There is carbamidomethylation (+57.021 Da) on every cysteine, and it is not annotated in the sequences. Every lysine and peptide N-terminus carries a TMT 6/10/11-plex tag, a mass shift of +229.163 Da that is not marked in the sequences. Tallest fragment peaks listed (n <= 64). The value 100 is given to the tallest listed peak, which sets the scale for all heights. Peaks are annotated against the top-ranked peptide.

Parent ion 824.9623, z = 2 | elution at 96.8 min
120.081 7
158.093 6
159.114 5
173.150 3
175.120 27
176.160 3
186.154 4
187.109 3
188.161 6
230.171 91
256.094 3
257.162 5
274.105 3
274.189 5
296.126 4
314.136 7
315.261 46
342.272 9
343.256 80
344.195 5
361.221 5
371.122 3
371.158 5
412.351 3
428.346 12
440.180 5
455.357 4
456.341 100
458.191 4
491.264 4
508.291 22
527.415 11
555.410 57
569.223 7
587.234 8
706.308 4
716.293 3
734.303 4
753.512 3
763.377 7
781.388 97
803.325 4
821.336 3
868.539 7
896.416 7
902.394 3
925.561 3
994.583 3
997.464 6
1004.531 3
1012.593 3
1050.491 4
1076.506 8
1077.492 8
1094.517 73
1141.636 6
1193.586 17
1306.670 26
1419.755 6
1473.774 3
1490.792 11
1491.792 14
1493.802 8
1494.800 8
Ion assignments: F immonium at 120.081; y1-NH3+ at 158.093; int SV-CO at 159.114; y1+ at 175.120; int SV at 187.109; tag ion at 230.171; int TDG-H2O at 256.094; y2-NH3+ at 257.162; int TDG at 274.105; y2+ at 274.189; int PTD-H2O at 296.126; int PTD at 314.136; a1+ at 315.261; b1+ at 343.256; y3-NH3+ at 344.195; y3+ at 361.221; int PTDG at 371.158; a2+ at 428.346; b2+ at 456.341; int PTDGS at 458.191; y4-NH3+ at 491.264; y4+ at 508.291; a3+ at 527.415; b3+ at 555.410; int PTDGSE at 587.234; b5+ at 753.512; y7-H2O+ at 763.377; y7+ at 781.388; b6+ at 868.539; y8+ at 896.416; b7+ at 925.561; b8-H2O+ at 994.583; y9+ at 997.464; b8+ at 1012.593; y10-H2O+ at 1076.506; y10-NH3+ at 1077.492; y10+ at 1094.517; b9+ at 1141.636; y11+ at 1193.586; y12+ at 1306.670
Proposed sequence: ILVPTDGSEFSVR (prob. 99%)
Monoisotopic mass: 1647.9035 Da
Precursor mass error: +4.0 ppm
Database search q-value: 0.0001
Protein match: UspA domain protein (Dhaf_0384, B8G1S8)
Position in protein: 5-17

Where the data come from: This sample is of Desulfitobacterium hafniense DCB-2 origin. Experimental condition: strain: DCB-2; material: cells; extract: OFF-Gel peptide fraction; fraction: 01. The digesting enzyme was trypsin. Mass spectrometer: Orbitrap Fusion Lumos. Fragmentation method: HCD.